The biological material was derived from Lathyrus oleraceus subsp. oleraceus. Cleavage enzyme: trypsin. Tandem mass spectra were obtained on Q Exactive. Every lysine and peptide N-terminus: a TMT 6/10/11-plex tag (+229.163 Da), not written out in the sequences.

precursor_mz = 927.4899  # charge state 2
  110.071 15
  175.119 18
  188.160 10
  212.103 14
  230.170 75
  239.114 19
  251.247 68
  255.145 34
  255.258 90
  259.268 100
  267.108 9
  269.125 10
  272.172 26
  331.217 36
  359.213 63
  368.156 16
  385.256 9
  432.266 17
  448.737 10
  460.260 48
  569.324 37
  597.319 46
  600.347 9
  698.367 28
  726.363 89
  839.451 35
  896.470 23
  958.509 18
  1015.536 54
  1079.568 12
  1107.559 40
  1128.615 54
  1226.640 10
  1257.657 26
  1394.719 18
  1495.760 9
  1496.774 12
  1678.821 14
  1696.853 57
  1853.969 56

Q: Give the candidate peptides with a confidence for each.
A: ETHELGPNFQSLPR - 99%

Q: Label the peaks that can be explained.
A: imm H = 110.071, y1 = 175.119, int(PN) = 212.103, whole tag = 230.170, int(TH) = 239.114, y2-NH3 = 255.145, int(HE) = 267.108, int(GPN) = 269.125, y2 = 272.172, a1 = 331.217, b1 = 359.213, int(THE) = 368.156, y3 = 385.256, a2 = 432.266, b2 = 460.260, a3 = 569.324, b3 = 597.319, y5 = 600.347, a4 = 698.367, b4 = 726.363, b5 = 839.451, b6 = 896.470, y8 = 958.509, y9 = 1015.536, a8 = 1079.568, b8 = 1107.559, y10 = 1128.615, y11 = 1257.657, y12 = 1394.719, y13 = 1495.760, y13 iso1 = 1496.774, precursor = 1853.969

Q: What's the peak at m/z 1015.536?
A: mz=1015.536; ion=y9; description=the last 9 residues (GPNFQSLPR), charge 1+

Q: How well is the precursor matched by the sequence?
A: The calculated m/z is 927.4890, so the error is +1.0 ppm.

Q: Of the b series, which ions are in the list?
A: b1, b2, b3, b4, b5, b6 and b8.

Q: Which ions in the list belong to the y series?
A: y1, y2, y3, y5, y8, y9, y10, y11, y12 and y13.